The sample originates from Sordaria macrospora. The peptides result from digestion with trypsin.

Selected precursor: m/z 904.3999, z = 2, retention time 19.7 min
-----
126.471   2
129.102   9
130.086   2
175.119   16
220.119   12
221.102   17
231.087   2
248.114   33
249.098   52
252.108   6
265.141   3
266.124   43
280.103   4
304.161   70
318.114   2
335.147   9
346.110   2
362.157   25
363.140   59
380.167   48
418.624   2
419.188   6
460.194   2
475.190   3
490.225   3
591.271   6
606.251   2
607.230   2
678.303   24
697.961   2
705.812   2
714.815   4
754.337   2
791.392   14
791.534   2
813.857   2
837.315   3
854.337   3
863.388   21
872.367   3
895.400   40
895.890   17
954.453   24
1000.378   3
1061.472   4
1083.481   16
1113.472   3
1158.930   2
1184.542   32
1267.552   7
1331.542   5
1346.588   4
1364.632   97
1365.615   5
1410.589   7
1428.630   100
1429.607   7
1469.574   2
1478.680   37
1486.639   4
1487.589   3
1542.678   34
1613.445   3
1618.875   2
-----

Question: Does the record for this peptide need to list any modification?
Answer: Yes, this peptide has oxidation on M5.

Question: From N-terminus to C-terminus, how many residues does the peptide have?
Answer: Residues: 15.

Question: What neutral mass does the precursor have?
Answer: Subtract 1.00728 from the m/z and multiply the result by 2: 1806.785 Da.

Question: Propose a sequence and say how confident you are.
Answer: QHNPM(+15.99)TEYLSTADER (99%)

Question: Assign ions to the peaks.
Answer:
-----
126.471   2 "unassigned"
129.102   9 "unassigned"
130.086   2 "unassigned"
175.119   16 "y1"
220.119   12 "unassigned"
221.102   17 "unassigned"
231.087   2 "unassigned"
248.114   33 "b2-H2O"
249.098   52 "b2-NH3"
252.108   6 "HN internal"
265.141   3 "unassigned"
266.124   43 "b2"
280.103   4 "unassigned"
304.161   70 "y2"
318.114   2 "unassigned"
335.147   9 "unassigned"
346.110   2 "unassigned"
362.157   25 "b3-H2O"
363.140   59 "b3-NH3"
380.167   48 "b3"
418.624   2 "unassigned"
419.188   6 "y3"
460.194   2 "b4-NH3"
475.190   3 "unassigned"
490.225   3 "y4"
591.271   6 "y5"
606.251   2 "unassigned"
607.230   2 "b5-NH3"
678.303   24 "y6"
697.961   2 "unassigned"
705.812   2 "y12-H2O²⁺"
714.815   4 "y12²⁺"
754.337   2 "unassigned"
791.392   14 "y7"
791.534   2 "unassigned"
813.857   2 "unassigned"
837.315   3 "b7-NH3"
854.337   3 "b7"
863.388   21 "unassigned"
872.367   3 "unassigned"
895.400   40 "precursor-H2O²⁺"
895.890   17 "precursor-NH3²⁺"
954.453   24 "y8"
1000.378   3 "b8-NH3"
1061.472   4 "unassigned"
1083.481   16 "unassigned"
1113.472   3 "b9-NH3"
1158.930   2 "unassigned"
1184.542   32 "y10"
1267.552   7 "unassigned"
1331.542   5 "unassigned"
1346.588   4 "unassigned"
1364.632   97 "y12-CH4SO"
1365.615   5 "unassigned"
1410.589   7 "unassigned"
1428.630   100 "y12"
1429.607   7 "unassigned"
1469.574   2 "unassigned"
1478.680   37 "y13-CH4SO"
1486.639   4 "b13-H2O"
1487.589   3 "unassigned"
1542.678   34 "y13"
1613.445   3 "unassigned"
1618.875   2 "unassigned"
-----

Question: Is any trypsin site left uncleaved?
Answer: There are none.

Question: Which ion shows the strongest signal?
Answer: m/z 1428.630 corresponds to y12, i.e. the last 12 residues (PMTEYLSTADER), charge 1+.